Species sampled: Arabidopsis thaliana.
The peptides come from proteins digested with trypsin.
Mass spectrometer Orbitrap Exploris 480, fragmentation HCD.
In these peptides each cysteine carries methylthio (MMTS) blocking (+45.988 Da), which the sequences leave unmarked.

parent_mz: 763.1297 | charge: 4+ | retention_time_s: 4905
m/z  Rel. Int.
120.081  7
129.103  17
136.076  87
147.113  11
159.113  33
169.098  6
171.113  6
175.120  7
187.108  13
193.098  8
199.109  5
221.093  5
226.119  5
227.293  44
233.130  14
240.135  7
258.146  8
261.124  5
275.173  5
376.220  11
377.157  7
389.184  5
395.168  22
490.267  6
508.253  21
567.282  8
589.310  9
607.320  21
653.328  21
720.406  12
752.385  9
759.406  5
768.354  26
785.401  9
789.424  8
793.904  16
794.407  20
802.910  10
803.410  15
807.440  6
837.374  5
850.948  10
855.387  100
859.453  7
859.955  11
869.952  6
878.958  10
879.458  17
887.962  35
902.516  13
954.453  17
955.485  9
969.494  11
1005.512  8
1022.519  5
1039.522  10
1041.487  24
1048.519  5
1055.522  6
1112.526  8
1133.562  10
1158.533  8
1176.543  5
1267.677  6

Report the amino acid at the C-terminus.
Residue: lysine (K).

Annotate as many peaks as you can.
{"147.11": "y1", "275.17": "y2", "376.22": "y3", "490.27": "y4", "653.33": "y5", "768.35": "y6", "855.39": "y7", "954.45": "y8", "1041.49": "y9", "1112.53": "y10", "395.17": "b3", "508.25": "b4", "607.32": "b5", "720.41": "b6", "807.44": "b7", "752.39": "b13 2+", "802.91": "b14 2+", "859.45": "b15 2+", "887.96": "b16 2+", "969.49": "b17 2+", "129.10": "y1-H2O", "258.15": "y2-NH3", "837.37": "y7-H2O", "377.16": "b3-H2O", "589.31": "b5-H2O", "789.42": "b7-H2O", "902.52": "b8-H2O", "793.90": "b14-H2O 2+", "878.96": "b16-H2O 2+", "1039.52": "b19-H2O 2+", "159.11": "int. SV-CO", "169.10": "int. SV-H2O", "171.11": "int. IG", "187.11": "int. SV", "193.10": "int. GY-CO", "221.09": "int. GY", "136.08": "Imm-Y", "794.41": "b14-H2O 2+ isotope", "803.41": "b14 2+ isotope", "859.96": "b15 2+ isotope", "879.46": "b16-H2O 2+ isotope"}

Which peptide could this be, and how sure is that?
#1 EQHLVLSIPEHGYTIGYASVSDYNTQK - 99%

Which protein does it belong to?
rRNA biogenesis protein RRP5 (RRP5, F4J8K6), residues 972 to 998; the same sequence is also encoded elsewhere (other genes: 4).

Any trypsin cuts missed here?
Missed sites: 0.

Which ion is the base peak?
That peak, m/z 855.387, is y7: the last 7 residues (SDYNTQK), charge 1+.